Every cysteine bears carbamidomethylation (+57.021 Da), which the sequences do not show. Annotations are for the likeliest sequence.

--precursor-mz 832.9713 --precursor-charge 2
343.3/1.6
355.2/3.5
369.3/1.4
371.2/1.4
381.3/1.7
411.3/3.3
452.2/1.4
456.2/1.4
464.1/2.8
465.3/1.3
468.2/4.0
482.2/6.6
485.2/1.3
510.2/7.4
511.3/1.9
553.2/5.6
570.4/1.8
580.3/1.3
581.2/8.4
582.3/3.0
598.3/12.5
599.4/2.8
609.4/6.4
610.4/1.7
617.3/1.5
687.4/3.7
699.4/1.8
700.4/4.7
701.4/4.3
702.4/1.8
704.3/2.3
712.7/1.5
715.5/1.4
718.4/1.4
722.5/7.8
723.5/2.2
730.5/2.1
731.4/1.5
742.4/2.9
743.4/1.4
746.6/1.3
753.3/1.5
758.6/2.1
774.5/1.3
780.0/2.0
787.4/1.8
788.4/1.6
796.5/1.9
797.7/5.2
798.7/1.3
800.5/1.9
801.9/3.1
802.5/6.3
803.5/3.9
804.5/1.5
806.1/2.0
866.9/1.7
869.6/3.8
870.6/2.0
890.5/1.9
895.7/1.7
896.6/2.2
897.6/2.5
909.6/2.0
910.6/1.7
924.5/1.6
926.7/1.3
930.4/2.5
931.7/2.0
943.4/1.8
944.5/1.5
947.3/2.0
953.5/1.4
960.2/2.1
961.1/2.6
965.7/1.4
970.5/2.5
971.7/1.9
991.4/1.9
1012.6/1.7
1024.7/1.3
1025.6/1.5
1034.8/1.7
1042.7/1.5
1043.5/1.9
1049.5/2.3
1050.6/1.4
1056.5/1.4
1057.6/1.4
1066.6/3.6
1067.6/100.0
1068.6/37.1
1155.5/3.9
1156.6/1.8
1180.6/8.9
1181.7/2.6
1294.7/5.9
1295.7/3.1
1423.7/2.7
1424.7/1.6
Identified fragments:
1067.6 y9
1068.6 y9 13C
598.3 b6
1180.6 y10
581.2 b6-NH3
722.5 y6
510.2 y4
609.4 y5
1294.7 y11
797.7 y14(2+)
468.2 b5-NH3
1155.5 b11
869.6 y7
1295.7 y11 13C
582.3 b6-NH3 13C
599.4 b6 13C
1423.7 y12
1181.7 y10 13C
970.5 y8
1049.5 y9-H2O
723.5 y6 13C
870.6 y7 13C
971.7 y8 13C
511.3 y4 13C
1156.6 b11 13C
610.4 y5 13C
1424.7 y12 13C
First choice: AAVENLPTFLVELSR(+6) (almost certain, 99%)
Modified residues: a heavy SILAC label on R15
Theoretical neutral mass: 1663.9241 Da
Error: +2.4 ppm
Bonds covered: 10 of 14
Taxon: Homo sapiens
Precursor neutral mass: 1663.928 Da

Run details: The sample material stems from Homo sapiens. Conditions of this sample: strain: RPE-1; material: cell lysate; extract: GFP nanotrap immunoprecipitation; silac channels: GFP (light), GFP-SNX3 (medium), GFP-SNX12 (heavy). The enzyme used for digestion was trypsin. Precursors were fragmented using CID; instrument: LTQ Orbitrap Velos. Low-resolution MS/MS; allow 0.5 m/z on fragment masses.